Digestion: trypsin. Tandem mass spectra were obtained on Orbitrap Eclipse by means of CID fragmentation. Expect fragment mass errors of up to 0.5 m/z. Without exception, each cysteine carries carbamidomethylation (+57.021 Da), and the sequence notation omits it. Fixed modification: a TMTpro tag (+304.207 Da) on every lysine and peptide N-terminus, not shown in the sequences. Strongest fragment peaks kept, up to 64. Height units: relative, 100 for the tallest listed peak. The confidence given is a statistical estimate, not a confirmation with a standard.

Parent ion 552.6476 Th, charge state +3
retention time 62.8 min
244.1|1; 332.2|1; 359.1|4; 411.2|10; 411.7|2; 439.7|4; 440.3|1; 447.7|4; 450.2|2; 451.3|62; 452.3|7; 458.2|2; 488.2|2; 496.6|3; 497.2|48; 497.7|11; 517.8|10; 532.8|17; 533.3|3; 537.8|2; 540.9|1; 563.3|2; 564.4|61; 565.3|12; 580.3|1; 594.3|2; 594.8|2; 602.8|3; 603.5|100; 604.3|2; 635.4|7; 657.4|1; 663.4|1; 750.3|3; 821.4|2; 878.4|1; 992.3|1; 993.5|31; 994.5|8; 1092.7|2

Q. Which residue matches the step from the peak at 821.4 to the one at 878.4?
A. The spacing of 57.0 matches glycine (G), whose residue mass is 57.0.

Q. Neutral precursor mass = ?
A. 1654.921 Da, found by subtracting 1.00728 from the m/z and multiplying the difference by 3.

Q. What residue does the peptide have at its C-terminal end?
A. Lysine, written K.

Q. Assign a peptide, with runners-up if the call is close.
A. CAVDAGDVIK
ID confidence: 99%

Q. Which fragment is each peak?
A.
411.2 b5^2
439.7 b6^2
451.3 y1
452.3 y1 iso1
497.2 b7^2
537.8 b8-18^2
564.4 y2
565.3 y2 iso1
603.5 b9^2
635.4 b3
750.3 b4
821.4 b5
878.4 b6
993.5 b7
994.5 b7 iso1

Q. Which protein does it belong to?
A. DNA-directed RNA polymerase subunit beta (rpoB, A0A291QE99), residues 620 to 629.

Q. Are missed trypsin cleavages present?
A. None present.

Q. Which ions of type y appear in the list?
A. y1 and y2.

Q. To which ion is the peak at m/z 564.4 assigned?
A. Identity of m/z 564.4: y2 - the last 2 residues (IK), charge 1+.